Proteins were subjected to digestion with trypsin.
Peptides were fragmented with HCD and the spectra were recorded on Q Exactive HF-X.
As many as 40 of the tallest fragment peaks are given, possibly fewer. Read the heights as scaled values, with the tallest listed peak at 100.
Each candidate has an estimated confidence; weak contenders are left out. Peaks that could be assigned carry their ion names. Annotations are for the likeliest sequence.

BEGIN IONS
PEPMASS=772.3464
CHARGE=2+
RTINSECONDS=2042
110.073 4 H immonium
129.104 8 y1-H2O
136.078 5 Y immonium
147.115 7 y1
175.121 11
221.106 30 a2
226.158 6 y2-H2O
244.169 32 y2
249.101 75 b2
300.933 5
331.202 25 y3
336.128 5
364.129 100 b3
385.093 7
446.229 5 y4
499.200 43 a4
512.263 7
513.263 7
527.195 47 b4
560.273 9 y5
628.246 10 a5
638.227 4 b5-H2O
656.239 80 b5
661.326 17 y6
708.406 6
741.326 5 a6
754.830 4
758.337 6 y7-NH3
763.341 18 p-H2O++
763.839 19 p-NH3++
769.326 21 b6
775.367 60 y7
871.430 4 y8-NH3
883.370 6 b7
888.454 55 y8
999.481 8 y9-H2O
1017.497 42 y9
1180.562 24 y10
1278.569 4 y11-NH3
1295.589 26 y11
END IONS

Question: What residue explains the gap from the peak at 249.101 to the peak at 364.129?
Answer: The separation is 115.028, consistent with aspartate (D) at residue mass 115.027.

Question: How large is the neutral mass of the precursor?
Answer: Computed: 1542.678 Da. Method: (m/z − 1.00728) × 2.

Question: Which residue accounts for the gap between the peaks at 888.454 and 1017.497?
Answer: A difference of 129.043 is observed; it matches glutamate (E), residue mass 129.043.

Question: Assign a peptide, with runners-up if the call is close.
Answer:
  (pyro)-QHDYEINTNDSPK (confidence 99%)

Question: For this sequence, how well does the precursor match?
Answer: The calculated m/z equals 772.3366; accordingly, the error equals +12.7 ppm.

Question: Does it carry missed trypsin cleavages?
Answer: There are none.

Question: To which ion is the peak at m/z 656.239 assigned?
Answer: The peak at m/z 656.239 is the ion b5, which here means the first 5 residues (QHDYE), charge 1+.